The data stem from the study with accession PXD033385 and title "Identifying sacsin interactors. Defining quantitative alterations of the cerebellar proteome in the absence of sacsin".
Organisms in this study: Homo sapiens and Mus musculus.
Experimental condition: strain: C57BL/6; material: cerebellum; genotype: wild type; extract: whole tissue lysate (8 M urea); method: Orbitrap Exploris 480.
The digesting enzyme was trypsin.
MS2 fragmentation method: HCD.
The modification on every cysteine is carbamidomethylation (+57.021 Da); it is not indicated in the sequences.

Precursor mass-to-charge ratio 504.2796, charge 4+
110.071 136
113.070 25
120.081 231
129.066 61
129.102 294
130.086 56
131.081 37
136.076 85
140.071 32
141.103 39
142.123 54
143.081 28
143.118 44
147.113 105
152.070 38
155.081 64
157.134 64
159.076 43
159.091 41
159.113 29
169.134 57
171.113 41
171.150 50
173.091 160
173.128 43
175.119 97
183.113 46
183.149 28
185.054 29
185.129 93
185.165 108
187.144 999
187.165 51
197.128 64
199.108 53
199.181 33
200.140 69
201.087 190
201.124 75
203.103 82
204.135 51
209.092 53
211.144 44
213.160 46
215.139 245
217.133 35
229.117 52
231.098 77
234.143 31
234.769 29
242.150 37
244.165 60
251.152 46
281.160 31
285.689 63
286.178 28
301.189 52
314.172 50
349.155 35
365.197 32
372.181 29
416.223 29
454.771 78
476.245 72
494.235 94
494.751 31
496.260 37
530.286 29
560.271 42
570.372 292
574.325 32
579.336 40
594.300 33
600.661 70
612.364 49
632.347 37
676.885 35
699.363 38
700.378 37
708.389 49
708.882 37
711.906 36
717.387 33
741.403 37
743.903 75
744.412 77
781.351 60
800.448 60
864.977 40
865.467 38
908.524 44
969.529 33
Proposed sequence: TLAEIAKVELDNM[Oxidation]PLRGK
Estimated probability: 0.99
Mods: oxidation on M13
Calculated mass: 2013.0929 Da
Bond coverage: 9 of 17
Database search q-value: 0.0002
Neutral mass: 2013.089 Da
Assigned peaks: a2 (187.144) | y1-H2O (129.102) | y5 (570.372) | b2 (215.139) | y1 (147.113) | y13^2+ (743.903) | y16^3+ (600.661) | b2-H2O (197.128) | y5^2+ (285.689) | y14^2+ (800.448) | y1-NH3 (130.086) | y2 (204.135) | internal-LAE (314.172) | y12^2+ (708.389) | y15^2+ (864.977) | y6-NH3 (700.378) | y13-CH4SO^2+ (711.906) | y9^2+ (530.286) | b3 (286.178)